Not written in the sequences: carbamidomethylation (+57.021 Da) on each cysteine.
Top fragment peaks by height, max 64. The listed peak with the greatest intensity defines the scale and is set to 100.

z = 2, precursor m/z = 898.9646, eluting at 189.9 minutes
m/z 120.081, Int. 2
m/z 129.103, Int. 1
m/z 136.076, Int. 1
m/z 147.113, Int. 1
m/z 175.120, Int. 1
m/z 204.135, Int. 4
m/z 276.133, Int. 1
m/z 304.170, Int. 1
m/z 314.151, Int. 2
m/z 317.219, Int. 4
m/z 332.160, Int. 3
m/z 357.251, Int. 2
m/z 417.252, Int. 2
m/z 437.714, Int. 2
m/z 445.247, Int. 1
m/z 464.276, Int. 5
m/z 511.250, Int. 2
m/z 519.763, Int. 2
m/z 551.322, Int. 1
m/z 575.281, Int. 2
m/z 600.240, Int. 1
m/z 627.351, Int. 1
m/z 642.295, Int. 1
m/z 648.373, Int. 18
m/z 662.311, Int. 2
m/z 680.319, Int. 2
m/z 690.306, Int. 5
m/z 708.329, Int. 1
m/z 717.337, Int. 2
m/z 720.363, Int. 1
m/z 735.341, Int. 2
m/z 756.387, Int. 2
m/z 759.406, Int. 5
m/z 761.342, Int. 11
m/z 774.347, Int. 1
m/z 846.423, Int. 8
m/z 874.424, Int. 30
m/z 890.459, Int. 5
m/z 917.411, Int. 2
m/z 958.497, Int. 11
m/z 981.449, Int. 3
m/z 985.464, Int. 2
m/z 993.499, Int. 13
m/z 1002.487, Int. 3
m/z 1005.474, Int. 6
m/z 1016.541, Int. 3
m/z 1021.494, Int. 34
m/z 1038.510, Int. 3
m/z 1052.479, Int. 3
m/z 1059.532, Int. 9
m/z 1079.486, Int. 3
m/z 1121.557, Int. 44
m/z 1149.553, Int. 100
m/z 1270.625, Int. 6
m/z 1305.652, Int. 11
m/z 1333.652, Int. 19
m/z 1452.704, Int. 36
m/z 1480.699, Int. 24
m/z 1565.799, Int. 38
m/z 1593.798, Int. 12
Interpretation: FRCPEALFQPSFLGK
Reliability: 0.99
Theoretical neutral mass: 1795.9080 Da
Error: +3.7 ppm
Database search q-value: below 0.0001
Protein: Actin (ACT1, P53476)
Protein positions: 256-270
Organism: Toxoplasma gondii
Order not shown by the fragments: F1-E5
Matched peaks:
147.113  y1
204.135  y2
317.219  y3
551.322  y5
648.373  y6
690.306  b5
761.342  b6
874.424  b7
437.714  b7 2+
1021.494  b8
511.250  b8 2+
1149.553  b9
575.281  b9 2+
1333.652  b11
1480.699  b12
1593.798  b13
129.103  y1-H2O
759.406  y7-NH3
662.311  a5
993.499  a8
1121.557  a9
1305.652  a11
1452.704  a12
1565.799  a13
890.459  p-NH3 2+
276.133  int. FQ
314.151  int. PSF-H2O
332.160  int. PSF
445.247  int. PSFL
120.081  Imm-F

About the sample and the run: Species in the dataset: Homo sapiens and Toxoplasma gondii RH. Digest: trypsin. MS instrument: Q Exactive HF.